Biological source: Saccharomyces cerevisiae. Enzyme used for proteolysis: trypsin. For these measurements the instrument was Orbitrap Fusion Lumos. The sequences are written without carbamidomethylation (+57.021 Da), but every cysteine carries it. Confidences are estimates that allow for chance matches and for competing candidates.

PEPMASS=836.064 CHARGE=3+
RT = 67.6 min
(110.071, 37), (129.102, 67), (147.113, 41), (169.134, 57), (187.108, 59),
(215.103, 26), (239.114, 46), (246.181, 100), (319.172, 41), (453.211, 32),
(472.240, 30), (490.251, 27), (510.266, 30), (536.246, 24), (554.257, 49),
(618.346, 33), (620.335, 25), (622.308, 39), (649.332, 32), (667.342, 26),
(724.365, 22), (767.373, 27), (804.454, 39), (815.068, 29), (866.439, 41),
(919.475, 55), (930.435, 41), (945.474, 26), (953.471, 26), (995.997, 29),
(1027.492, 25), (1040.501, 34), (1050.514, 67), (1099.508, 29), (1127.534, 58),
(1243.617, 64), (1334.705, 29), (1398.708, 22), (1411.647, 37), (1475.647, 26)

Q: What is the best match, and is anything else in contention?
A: DVTHTLGM[+15.9949]LDDNKMDSVKEDVK - almost certain

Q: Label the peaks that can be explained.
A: 110.071 imm H, 129.102 y1-H2O, 147.113 y1, 187.108 a2, 215.103 b2, 239.114 TH internal, 246.181 y2, 453.211 b4, 472.240 y4-H2O, 490.251 y4, 536.246 b5-H2O, 554.257 b5, 618.346 y5, 649.332 b6-H2O, 667.342 b6, 724.365 b7, 804.454 y7, 919.475 y8, 1027.492 y18++, 1050.514 y9, 1099.508 b10

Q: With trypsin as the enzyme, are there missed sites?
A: 2 skipped, after K13 and K18.